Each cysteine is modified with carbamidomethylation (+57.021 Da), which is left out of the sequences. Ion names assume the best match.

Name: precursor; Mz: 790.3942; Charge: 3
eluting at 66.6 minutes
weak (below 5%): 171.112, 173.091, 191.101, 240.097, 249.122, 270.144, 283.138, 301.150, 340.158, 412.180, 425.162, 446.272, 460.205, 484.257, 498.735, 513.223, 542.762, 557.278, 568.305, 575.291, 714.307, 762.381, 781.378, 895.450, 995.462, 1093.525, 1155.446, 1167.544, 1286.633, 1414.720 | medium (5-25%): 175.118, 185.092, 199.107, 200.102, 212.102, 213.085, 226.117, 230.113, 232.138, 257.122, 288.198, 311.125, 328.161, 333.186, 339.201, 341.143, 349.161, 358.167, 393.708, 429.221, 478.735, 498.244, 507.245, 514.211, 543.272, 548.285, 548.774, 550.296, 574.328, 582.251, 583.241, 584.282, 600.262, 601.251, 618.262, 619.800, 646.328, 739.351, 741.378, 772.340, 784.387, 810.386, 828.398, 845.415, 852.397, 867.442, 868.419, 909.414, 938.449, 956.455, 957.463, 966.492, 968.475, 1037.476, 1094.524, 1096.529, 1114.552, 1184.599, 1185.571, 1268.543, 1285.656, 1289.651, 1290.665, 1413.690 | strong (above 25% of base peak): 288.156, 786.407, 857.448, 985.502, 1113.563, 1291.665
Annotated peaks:
| m/z | ion |
|---|---|
| 175.118 | y1 +R |
| 232.138 | y2 +G |
| 333.186 | y3 +T |
| 446.272 | y4 +L |
| 574.328 | y5 +Q |
| 786.407 | y7 +PD |
| 393.708 | y7++ |
| 857.448 | y8 +A |
| 429.221 | y8++ |
| 985.502 | y9 +Q |
| 1113.563 | y10 +Q |
| 557.278 | y10++ |
| 1184.599 | y11 +A |
| 1285.656 | y12 +T |
| 1413.690 | y14 +GA |
| 230.113 | b2 +QT |
| 460.205 | b4 +TE |
| 618.262 | b6 +AS |
| 828.398 | b8 +PI |
| 956.455 | b9 +Q |
| 1185.571 | b12 +GAT |
| 968.475 | y9-NH3 |
| 484.257 | y9-H2O++ |
| 1096.529 | y10-NH3 |
| 548.285 | y10-H2O++ |
| 548.774 | y10-NH3++ |
| 584.282 | y11-NH3++ |
| 762.381 | y15-H2O++ |
| 867.442 | y17-H2O++ |
| 212.102 | b2-H2O |
| 213.085 | b2-NH3 |
| 513.223 | b5-H2O |
| 514.211 | b5-NH3 |
| 600.262 | b6-H2O |
| 601.251 | b6-NH3 |
| 810.386 | b8-H2O |
| 938.449 | b9-H2O |
| 995.462 | b10-H2O |
| 1167.544 | b12-H2O |
| 784.387 | precursor-H2O+++ |
| 173.091 | int. AT |
| 185.092 | int. SP |
| 200.102 | int. AQ |
| 257.122 | int. QQ |
| 283.138 | int. TAQ-H2O |
| 301.150 | int. TAQ |
| 328.161 | int. AQQ |
| 339.201 | int. PIQ |
| 341.143 | int. PDQ |
| 412.180 | int. QAPD |
| 568.305 | int. PIQGAT |
| 957.463 | b9 13C |
ID: QTTEASPIQGATAQQAPDQLTGR 99%
Calculated monoisotopic mass: 2368.1619 Da
Precursor mass error: -0.5 ppm
Share of listed intensity explained: 62%
Cleavages seen: 16 of 22
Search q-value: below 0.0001
Neutral mass: 2368.161 Da
Stretches of unproven order: Q1-T2, T3-E4, A5-S6, P7-I8, G10-A11, P17-D18

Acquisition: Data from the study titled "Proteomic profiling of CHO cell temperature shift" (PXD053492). Organism of origin: Cricetulus griseus. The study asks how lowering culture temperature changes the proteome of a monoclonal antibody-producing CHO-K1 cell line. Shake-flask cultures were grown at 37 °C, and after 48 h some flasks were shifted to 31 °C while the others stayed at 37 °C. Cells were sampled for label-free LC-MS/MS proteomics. Conditions of this sample: strain: CHO-K1 (monoclonal antibody producing); material: cells; medium: SFM-II; treatment: 37 °C (no shift). Proteins were proteolysed with trypsin. Spectra were acquired by HCD fragmentation; the instrument was Orbitrap Eclipse.